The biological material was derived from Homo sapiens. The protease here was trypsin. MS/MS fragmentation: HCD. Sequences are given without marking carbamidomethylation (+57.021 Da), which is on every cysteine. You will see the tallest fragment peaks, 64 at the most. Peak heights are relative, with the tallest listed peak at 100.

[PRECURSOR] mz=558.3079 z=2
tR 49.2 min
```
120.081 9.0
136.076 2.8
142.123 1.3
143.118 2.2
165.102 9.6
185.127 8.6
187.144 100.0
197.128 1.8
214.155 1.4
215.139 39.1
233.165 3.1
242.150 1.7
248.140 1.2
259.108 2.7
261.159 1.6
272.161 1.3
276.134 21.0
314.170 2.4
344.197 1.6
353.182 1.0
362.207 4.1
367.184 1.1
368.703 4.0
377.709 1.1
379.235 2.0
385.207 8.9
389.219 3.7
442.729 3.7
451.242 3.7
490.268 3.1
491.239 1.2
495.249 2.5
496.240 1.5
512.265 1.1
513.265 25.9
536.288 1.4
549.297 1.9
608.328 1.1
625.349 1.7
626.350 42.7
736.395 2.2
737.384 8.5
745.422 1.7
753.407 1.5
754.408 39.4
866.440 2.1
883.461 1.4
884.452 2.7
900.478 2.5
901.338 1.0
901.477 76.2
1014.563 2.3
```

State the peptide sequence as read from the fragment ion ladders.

The neutral mass of the precursor (m/z 558.3079, 2+) is 1114.601 Da.

y series from the C-terminal end, starting value H2O + H+ (19.018):
y1 185.127: +166.109 = R(+10.01)
y2 314.170: +129.043 = E
y3 385.207: +71.037 = A
y4 513.265: +128.058 = Q
y5 626.350: +113.085 = L/I
y6 754.408: +128.058 = Q
y7 901.477: +147.069 = F
y8 1014.563: +113.086 = L/I
From the final y ion to the full peptide (MH+): 101.05 = T

b series, read from the N-terminus, starting from a proton (1.007):
b2 215.139: +214.132 = a gap consistent with L/I + T
b3 362.207: +147.068 = F
b4 490.268: +128.061 = Q

Matched peptide: TLFQIQAER[+10.0083]. Calculated mass: 1114.601 Da. The mass differences alone cannot distinguish L from I.

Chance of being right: 0.99
What each peak is:
ion	m/z
a2	187.144
y7	901.477
y5	626.350
y6	754.408
b2	215.139
y4	513.265
int FQ	276.134
F immonium	120.081
y3	385.207
y1	185.127
y6-NH3	737.384
b3	362.207
y6-H2O(2+)	368.703
y7-NH3(2+)	442.729
int LFQ	389.219
y7(2+)	451.242
int LF-CO	233.165
b4	490.268
y7-NH3	884.452
y4-H2O	495.249
y2	314.170
y8	1014.563
y6-H2O	736.395
b2-H2O	197.128
int QI	242.150
b3-H2O	344.197
int LF	261.159
y4-NH3	496.240
int QI-CO	214.155
y7-H2O	883.461
int FQ-CO	248.140
y6(2+)	377.709